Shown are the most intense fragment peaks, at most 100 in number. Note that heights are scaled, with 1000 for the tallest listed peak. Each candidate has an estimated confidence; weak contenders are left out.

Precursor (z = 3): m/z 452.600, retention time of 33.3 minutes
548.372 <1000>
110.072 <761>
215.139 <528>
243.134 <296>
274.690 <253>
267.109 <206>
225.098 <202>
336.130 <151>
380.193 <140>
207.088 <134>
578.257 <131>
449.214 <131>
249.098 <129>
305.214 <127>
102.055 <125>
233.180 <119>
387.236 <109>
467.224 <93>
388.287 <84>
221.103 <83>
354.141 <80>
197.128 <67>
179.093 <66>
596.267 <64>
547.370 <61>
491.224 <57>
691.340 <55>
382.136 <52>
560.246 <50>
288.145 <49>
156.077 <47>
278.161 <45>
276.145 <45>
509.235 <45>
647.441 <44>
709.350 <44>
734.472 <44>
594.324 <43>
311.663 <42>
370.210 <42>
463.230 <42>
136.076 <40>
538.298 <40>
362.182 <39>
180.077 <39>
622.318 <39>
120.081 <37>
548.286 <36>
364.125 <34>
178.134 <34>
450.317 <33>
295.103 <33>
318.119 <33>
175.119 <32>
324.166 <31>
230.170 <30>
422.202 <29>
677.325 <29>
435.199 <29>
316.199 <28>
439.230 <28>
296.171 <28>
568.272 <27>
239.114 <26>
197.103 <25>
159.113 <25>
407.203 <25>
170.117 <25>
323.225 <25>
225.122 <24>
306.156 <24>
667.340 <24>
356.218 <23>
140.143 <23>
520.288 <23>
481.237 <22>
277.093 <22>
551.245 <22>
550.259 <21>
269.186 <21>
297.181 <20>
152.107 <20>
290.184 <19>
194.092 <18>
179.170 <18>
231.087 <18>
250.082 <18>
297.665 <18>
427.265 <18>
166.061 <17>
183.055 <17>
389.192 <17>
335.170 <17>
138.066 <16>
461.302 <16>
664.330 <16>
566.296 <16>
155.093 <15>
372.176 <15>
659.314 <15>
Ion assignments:
y2	548.372
y2^2	274.690
y3	647.441
y4	734.472
b2	243.134
b3	356.218
b5	622.318
b5^2	311.663
b6	709.350
y5-18^2	427.265
b2-18	225.122
b6-18	691.340
a2	215.139
a5	594.324
int. HS-28	197.103
int. VP	197.128
int. HS-18	207.088
int. HS	225.098
int. EH-28	239.114
int. EH-18	249.098
int. EH	267.109
int. HSV-18	306.156
int. HSV	324.166
int. EHS-18	336.130
int. EHS	354.141
int. IEH-18	362.182
int. EIE	372.176
int. IEH	380.193
int. IEHS	467.224
int. EIEH	509.235
imm E	102.055
imm H	110.072
intact tag	305.214
Sequences that fit:
#1 LEIEHSVPK[+304.2071] (95%)
Modifications: a TMTpro tag on K9; Theoretical neutral mass: 1354.7781 Da; Explained intensity: 66%; Cleavages seen: 5 of 8; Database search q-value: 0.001; Protein: Insulin-like growth factor 2 mRNA-binding protein 1 (IGF2BP1, Q9NZI8); Taxon: Homo sapiens; Order not fixed by the main ion series: L1-E2, E4-H5, P8-K9

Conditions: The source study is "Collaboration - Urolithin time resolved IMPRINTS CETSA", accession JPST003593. Taxonomy: Homo sapiens. Sample details: strain: HEK293; material: cells; fraction: 2. The peptides result from digestion with trypsin. Spectra from Q Exactive, fragmentation method HCD.